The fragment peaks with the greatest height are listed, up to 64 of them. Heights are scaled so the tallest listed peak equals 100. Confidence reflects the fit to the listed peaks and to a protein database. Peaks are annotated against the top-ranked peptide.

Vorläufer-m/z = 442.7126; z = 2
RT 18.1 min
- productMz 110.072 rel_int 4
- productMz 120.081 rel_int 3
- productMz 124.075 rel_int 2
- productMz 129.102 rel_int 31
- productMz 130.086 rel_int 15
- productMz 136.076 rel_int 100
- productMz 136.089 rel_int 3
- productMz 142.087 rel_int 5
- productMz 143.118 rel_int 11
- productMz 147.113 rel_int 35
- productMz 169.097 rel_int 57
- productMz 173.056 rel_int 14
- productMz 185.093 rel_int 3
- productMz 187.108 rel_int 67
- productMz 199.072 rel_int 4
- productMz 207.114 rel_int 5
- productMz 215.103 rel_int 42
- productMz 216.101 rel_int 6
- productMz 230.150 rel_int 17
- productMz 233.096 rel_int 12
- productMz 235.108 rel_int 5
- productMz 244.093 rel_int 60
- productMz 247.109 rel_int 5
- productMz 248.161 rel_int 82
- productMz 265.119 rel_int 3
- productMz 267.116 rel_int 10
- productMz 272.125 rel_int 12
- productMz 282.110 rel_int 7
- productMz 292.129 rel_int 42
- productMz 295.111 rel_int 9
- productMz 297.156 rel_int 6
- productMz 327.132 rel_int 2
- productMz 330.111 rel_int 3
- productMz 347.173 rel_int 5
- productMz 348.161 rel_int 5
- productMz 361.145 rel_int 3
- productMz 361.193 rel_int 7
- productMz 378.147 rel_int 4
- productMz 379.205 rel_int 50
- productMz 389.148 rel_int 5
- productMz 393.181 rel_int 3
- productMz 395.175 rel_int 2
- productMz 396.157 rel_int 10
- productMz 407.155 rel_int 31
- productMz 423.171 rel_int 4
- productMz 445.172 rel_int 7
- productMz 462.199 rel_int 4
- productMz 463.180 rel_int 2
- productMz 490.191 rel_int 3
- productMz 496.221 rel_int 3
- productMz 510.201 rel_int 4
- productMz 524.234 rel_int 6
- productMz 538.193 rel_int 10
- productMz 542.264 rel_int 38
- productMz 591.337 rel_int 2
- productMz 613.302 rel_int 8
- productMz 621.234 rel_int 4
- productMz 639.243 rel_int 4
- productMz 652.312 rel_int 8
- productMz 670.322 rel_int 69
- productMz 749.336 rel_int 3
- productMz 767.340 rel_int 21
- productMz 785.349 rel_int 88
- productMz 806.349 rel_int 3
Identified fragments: 147.113 is y_1 +K, 248.161 is y_2 +T, 379.205 is y_3 +M, 542.264 is y_4 +Y, 613.302 is y_5 +A, 670.322 is y_6 +G, 785.349 is y_7 +D, 393.181 is y_7(2+), 215.103 is b_2 +VD, 272.125 is b_3 +G, 129.102 is y_1-H2O, 130.086 is y_1-NH3, 230.150 is y_2-H2O, 361.193 is y_3-H2O, 652.312 is y_6-H2O, 767.340 is y_7-H2O, 187.108 is a_2, 173.056 is internal DG, 207.114 is internal AY-CO, 233.096 is internal MT, 235.108 is internal AY, 244.093 is internal DGA, 267.116 is internal YM-CO, 292.129 is internal GAY, 295.111 is internal YM, 378.147 is internal YMT-H2O, 396.157 is internal YMT, 407.155 is internal DGAY, 423.171 is internal GAYM, 136.076 is immonium Y
Candidates:
1. VDGAYMTK (high, 99%)
Theoretical neutral mass: 883.4110 Da | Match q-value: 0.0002 | Protein: Keratin, type II cytoskeletal 1 (KRT1, P04264) | Residues: 291-298 | Taxon: Homo sapiens | Specificity: one end was not made by the enzyme | Residues whose order the peaks leave open: none

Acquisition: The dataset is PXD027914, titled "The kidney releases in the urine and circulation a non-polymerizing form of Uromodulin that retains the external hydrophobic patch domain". The material is from Homo sapiens. Recorded for this sample: material: urine; method: Orbitrap Exploris 480, FAIMS 3 compensation voltages, 180 min gradient. enzyme=trypsin. Spectra were acquired by HCD fragmentation.